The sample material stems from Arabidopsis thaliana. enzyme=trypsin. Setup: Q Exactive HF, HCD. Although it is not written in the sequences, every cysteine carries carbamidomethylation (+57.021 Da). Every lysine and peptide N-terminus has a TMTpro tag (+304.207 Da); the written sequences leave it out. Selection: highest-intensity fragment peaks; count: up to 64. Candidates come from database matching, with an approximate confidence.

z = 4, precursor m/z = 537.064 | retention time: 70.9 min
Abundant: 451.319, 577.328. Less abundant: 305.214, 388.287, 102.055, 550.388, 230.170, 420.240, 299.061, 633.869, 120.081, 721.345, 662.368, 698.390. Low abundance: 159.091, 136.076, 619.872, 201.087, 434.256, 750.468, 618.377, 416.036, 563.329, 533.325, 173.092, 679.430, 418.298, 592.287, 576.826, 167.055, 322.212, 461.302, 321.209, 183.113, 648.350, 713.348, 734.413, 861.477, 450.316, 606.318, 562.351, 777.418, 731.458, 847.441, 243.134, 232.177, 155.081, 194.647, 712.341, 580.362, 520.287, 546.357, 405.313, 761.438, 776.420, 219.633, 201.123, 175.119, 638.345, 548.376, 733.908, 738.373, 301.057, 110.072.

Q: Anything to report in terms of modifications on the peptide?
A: None to report.

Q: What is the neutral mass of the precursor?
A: The m/z less the proton mass (1.00728), all multiplied by 4, is 2144.227 Da.

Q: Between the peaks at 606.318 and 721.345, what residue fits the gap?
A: The distance between the peaks is 115.027, which fits the residue mass of aspartate (D), 115.027.

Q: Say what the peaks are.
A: 102.055 imm. E, 159.091 imm. W, 305.214 cleaved tag, 420.240 b1, 451.319 y1, 550.388 y2, 577.328 b4^2+, 606.318 b2, 633.869 b5^2+, 679.430 y3, 698.390 b6^2+, 721.345 b3, 733.908 b7^2+, 734.413 internal WDK, 750.468 y4

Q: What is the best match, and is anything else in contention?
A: DWDKLEAEVK (firm)

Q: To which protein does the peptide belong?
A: Protein SGT1 homolog A (SGT1A, Q9SUR9), residues 269 to 278; number of other genes with the same peptide: 3.

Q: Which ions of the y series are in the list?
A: y1, y2, y3 and y4.